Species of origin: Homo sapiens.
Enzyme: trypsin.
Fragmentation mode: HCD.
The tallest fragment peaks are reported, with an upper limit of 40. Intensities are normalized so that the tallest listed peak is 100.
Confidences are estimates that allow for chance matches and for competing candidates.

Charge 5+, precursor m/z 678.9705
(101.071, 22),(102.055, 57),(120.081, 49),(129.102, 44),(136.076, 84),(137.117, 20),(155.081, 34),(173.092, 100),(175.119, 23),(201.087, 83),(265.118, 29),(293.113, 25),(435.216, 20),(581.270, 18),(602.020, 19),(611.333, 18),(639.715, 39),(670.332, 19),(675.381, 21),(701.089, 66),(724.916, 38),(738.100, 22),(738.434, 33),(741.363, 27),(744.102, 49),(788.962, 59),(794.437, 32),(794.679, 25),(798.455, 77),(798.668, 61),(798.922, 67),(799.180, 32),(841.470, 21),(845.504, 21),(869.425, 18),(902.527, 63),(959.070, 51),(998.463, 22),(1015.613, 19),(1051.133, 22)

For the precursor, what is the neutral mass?
3389.816 Da, calculated as (m/z − 1.00728) × 5.

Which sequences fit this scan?
AEGQRQAQEYEALLNIKVKLEAEIATYRR (0.99)

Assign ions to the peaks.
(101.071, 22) Q immonium,(102.055, 57) E immonium,(120.081, 49) ?,(129.102, 44) ?,(136.076, 84) Y immonium,(137.117, 20) ?,(155.081, 34) ?,(173.092, 100) a2,(175.119, 23) y1,(201.087, 83) b2,(265.118, 29) internal TY,(293.113, 25) internal EY,(435.216, 20) b8++,(581.270, 18) b10++,(602.020, 19) y15+++,(611.333, 18) y10++,(639.715, 39) y16+++,(670.332, 19) b6,(675.381, 21) y11++,(701.089, 66) y18+++,(724.916, 38) y12++,(738.100, 22) ?,(738.434, 33) ?,(741.363, 27) b7,(744.102, 49) y19+++,(788.962, 59) y13++,(794.437, 32) ?,(794.679, 25) ?,(798.455, 77) y20+++,(798.668, 61) ?,(798.922, 67) ?,(799.180, 32) ?,(841.470, 21) y21+++,(845.504, 21) y14++,(869.425, 18) b8,(902.527, 63) y15++,(959.070, 51) y16++,(998.463, 22) b9,(1015.613, 19) y17++,(1051.133, 22) y18++

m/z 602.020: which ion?
That peak, m/z 602.020, is y15+++: the last 15 residues (NIKVKLEAEIATYRR), charge 3+.

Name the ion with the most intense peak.
m/z 173.092 is due to a2, that is, the first 2 residues (AE), charge 1+, minus CO.